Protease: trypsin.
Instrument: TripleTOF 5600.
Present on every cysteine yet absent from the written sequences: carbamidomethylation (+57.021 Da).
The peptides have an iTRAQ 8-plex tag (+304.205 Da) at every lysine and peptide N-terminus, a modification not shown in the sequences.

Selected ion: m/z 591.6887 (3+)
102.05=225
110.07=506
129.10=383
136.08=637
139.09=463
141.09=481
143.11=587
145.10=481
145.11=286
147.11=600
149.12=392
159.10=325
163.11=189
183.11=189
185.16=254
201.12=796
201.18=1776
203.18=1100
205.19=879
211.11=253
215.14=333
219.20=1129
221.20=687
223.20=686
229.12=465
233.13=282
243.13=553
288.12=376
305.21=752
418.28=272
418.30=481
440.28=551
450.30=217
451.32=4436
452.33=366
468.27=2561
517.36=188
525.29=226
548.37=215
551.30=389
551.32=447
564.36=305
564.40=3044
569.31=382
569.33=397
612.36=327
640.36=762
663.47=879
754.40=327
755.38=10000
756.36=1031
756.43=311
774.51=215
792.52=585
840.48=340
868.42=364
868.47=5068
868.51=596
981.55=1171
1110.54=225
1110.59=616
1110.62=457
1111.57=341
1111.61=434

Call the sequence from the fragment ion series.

Since the precursor at m/z 591.6887 has charge 3+, its neutral mass is 1772.044 Da.

For the y series, read from the C-terminus and start from water plus a proton (19.018):
y1 451.32: +432.30 = K(+304.21)
y2 564.40: +113.08 = L/I
y3 663.47: +99.07 = V
y4 792.52: +129.05 = E
Gap from the last y ion to MH+: 980.53 = a gap (residues unknown)

b series from the N-terminal end, starting value H+ (1.007):
b1 468.27: +467.26 = Y with the terminal +304.21
b2 569.33: +101.06 = T
b3 640.36: +71.03 = A
b4 755.38: +115.02 = D
b5 868.47: +113.09 = L/I
b6 981.55: +113.08 = L/I
b7 1110.59: +129.04 = E
From the final b ion to the full peptide (MH+, water subtracted): 644.45 = a gap (residues unknown)

It matches YTADLLEVLK, which is 1772.055 Da by calculation. Note that the steps do not separate L from I.

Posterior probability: 0.99
Interpreted peaks: 451.32 y1; 564.40 y2; 663.47 y3; 792.52 y4; 468.27 b1; 569.33 b2; 640.36 b3; 755.38 b4; 868.47 b5; 981.55 b6; 1110.59 b7; 774.51 y4-H2O; 551.32 b2-H2O; 440.28 a1; 612.36 a3; 201.12 DL-CO internal; 215.14 LE-CO internal; 229.12 DL internal; 243.13 LE internal; 102.05 E immonium; 136.08 Y immonium